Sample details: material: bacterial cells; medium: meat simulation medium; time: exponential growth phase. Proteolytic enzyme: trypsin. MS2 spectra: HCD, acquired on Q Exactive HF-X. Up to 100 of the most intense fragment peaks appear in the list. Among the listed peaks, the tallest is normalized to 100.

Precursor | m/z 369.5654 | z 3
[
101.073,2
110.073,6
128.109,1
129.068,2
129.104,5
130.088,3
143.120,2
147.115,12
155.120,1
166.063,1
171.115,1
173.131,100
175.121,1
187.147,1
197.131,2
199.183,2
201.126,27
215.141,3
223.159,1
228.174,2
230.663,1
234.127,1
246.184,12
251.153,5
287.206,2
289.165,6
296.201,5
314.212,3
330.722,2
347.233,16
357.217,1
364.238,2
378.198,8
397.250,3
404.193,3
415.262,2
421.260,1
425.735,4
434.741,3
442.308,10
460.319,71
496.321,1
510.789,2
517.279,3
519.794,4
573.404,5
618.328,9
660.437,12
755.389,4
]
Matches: {"IIHLGQIANK": 0.60, "other": 0.40}
Peaks accounted for: 110.073 is H immonium, 129.104 is y1-H2O, 130.088 is y1-NH3, 147.115 is y1, 199.183 is a2, 364.238 is b3